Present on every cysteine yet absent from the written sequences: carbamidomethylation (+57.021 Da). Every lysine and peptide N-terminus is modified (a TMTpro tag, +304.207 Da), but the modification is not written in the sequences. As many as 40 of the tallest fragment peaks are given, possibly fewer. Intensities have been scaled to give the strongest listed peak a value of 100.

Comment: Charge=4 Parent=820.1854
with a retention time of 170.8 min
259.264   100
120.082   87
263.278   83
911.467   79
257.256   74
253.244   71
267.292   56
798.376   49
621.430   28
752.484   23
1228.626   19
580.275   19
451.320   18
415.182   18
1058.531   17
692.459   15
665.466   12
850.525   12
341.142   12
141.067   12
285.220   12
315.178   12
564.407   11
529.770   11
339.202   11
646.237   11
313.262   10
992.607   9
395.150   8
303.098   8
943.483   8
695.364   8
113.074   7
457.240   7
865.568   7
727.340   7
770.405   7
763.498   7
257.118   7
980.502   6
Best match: CDFALFLGASSENAGTLGAVAASAAGLK 90%
PTMs: only the fixed ones
Molecular formula: C132[13C]14H235N33[15N]4O45S
Mass error: -5.6 ppm
Intensity explained: 39%
Backbone bonds with an ion: 13 of 27
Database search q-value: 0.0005
Neutral mass: 3276.712 Da
Residues the ladder does not order: C1-D2, L7-G8, A9-V20
Assigned peaks: 451.320 (y1 +K); 564.407 (y2 +L); 621.430 (y3 +G); 692.459 (y4 +A); 763.498 (y5 +A); 850.525 (y6 +S); 992.607 (y8 +AA); 580.275 (b2 +CD); 727.340 (b3 +F); 798.376 (b4 +A); 911.467 (b5 +L); 1058.531 (b6 +F); 1228.626 (b8 +LG); 120.082 (Imm-F)

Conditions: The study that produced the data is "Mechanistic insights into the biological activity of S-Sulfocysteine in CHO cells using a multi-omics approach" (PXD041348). The material is from Cricetulus griseus. Experimental condition: run type: fraction series; strain: CHO-K1 GS; material: cells; extract: tryptic peptides, high pH reversed-phase fraction; fraction: fraction 2. Protein cleavage by trypsin. Source instrument: timsTOF Pro.